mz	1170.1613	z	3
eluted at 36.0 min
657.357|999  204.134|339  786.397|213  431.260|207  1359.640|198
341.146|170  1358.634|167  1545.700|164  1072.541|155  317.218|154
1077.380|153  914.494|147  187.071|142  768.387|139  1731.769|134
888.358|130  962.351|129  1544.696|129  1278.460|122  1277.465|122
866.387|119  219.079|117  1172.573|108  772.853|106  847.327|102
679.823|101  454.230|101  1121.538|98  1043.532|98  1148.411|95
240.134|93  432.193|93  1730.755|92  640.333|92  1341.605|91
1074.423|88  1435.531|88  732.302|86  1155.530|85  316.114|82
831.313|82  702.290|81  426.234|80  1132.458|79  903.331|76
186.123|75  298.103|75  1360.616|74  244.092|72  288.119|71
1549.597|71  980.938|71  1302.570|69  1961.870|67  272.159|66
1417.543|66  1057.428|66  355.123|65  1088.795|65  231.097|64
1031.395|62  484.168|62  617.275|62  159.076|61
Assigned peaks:
| m/z | ion |
|---|---|
| 159.076 | int(TG) |
| 186.123 | y(2)-H2O |
| 187.071 | int(DA) |
| 204.134 | y(2) |
| 219.079 | a(2) |
| 231.097 | int(ET) |
| 244.092 | int(QD) |
| 272.159 | int(TGL) |
| 288.119 | int(ETG) |
| 298.103 | int(DAE-H2O) |
| 316.114 | int(DAE) |
| 317.218 | y(3) |
| 341.146 | int(PEN) |
| 431.260 | y(4) |
| 432.193 | b(4) |
| 454.230 | int(PENL) |
| 617.275 | b(6) |
| 640.333 | y(6)-NH3 |
| 657.357 | y(6) |
| 679.823 | y(12)(2+) |
| 732.302 | b(7) |
| 768.387 | y(7)-H2O |
| 772.853 | y(14)(2+) |
| 786.397 | y(7) |
| 847.327 | b(8) |
| 914.494 | y(8) |
| 962.351 | b(9) |
| 980.938 | y(18)(2+) |
| 1043.532 | y(9) |
| 1077.380 | b(10) |
| 1148.411 | b(11) |
| 1155.530 | y(10)-NH3 |
| 1172.573 | y(10) |
| 1277.465 | b(12) |
| 1278.460 | b(12) 13C |
| 1341.605 | y(12)-NH3 |
| 1358.634 | y(12) |
| 1359.640 | y(12) 13C |
| 1417.543 | b(14)-H2O |
| 1435.531 | b(14) |
| 1544.696 | y(14) |
| 1545.700 | y(14) 13C |
| 1730.755 | y(16) |
| 1731.769 | y(16) 13C |
Suggested sequence: DMKGGQDDDDAETGLTEGEGEGEEEKEPENLGK
Reliability: 99%
PTMs: none; Calculated monoisotopic mass: 3507.4591 Da; Error: +0.8 ppm; Intensity explained: 78%; Cleavages seen: 21 of 32; Measured neutral mass: 3507.462 Da

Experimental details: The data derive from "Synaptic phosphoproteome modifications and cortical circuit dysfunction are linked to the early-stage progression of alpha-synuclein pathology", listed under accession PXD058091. Biological source: Mus musculus. The sample: strain: C57; material: sensorimotor cortex homogenate; treatment: alpha-synuclein preformed fibrils; time: 3 months post-injection; extract: phosphopeptide enrichment (PolyMAC). Enzyme: trypsin. The measurements used Orbitrap Fusion Lumos as the mass spectrometer and HCD for fragmentation.